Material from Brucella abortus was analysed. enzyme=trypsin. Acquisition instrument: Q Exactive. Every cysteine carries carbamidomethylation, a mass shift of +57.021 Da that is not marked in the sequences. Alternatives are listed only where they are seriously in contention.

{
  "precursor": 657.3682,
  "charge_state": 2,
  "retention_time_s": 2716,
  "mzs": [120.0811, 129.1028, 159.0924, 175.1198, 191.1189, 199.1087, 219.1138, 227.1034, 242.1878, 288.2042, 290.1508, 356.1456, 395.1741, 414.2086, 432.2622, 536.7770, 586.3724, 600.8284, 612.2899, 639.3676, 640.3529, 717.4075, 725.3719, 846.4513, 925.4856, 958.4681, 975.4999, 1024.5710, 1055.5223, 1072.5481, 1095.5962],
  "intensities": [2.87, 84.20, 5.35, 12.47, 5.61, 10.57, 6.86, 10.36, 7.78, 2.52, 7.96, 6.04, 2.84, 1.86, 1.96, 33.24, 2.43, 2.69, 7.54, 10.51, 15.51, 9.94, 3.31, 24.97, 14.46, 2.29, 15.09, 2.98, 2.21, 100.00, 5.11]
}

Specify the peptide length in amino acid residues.
The peptide has 11 residues.

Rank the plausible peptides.
1. LKPEEMNALLR (prob. 0.99)

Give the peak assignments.
1072.5481 y9; 536.7770 y9²⁺; 846.4513 y7; 975.4999 y8; 175.1198 y1; 199.1087 int(PE-CO); 227.1034 int(PE); 717.4075 y6; 242.1878 b2; 356.1456 int(PEE); 600.8284 y10²⁺; 288.2042 y2; 586.3724 y5; 958.4681 y8-NH3; 1055.5223 y9-NH3

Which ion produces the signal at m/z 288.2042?
The annotation at m/z 288.2042 is y2, which stands for the last 2 residues (LR), charge 1+.

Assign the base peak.
You are looking at y9 at m/z 1072.5481, which corresponds to the last 9 residues (PEEMNALLR), charge 1+.

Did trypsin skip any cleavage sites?
It has none.